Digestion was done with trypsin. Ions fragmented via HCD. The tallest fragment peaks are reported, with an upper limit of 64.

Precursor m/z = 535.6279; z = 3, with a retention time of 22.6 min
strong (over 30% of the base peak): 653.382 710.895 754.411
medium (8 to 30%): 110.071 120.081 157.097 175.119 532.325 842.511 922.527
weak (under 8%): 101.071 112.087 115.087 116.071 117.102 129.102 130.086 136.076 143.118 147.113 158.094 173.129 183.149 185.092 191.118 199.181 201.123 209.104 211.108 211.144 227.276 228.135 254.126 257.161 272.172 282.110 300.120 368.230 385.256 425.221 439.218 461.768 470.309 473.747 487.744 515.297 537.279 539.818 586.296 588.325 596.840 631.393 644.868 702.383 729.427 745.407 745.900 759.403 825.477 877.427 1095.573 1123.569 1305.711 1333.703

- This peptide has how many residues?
  Number of residues: 14.

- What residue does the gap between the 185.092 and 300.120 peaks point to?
  Observed difference: 115.028. Matching residue: aspartate (D). Residue mass: 115.027.

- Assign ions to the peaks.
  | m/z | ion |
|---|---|
| 110.071 | immonium H |
| 112.087 | immonium R-NH3 |
| 120.081 | immonium F |
| 157.097 | a2 |
| 158.094 | y1-NH3 |
| 175.119 | y1 |
| 183.149 | internal-PL-CO |
| 185.092 | b2 |
| 211.144 | internal-PL |
| 228.135 | internal-LN |
| 282.110 | b3-H2O |
| 300.120 | b3 |
| 368.230 | y3-NH3 |
| 385.256 | y3 |
| 461.768 | y8 2+ |
| 487.744 | b9 2+ |
| 515.297 | y4-NH3 |
| 532.325 | y4 |
| 537.279 | b10 2+ |
| 539.818 | y9 2+ |
| 588.325 | y10-NH3 2+ |
| 596.840 | y10 2+ |
| 631.393 | y5 |
| 644.868 | y11-NH3 2+ |
| 653.382 | y11 2+ |
| 702.383 | y12-NH3 2+ |
| 710.895 | y12 2+ |
| 745.407 | y13-H2O 2+ |
| 745.900 | y13-NH3 2+ |
| 754.411 | y13 2+ |
| 825.477 | y7 |
| 922.527 | y8 |

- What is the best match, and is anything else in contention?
  PSDLNRPGHVFPLR
Estimated confidence: confident

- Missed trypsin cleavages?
  No missed sites.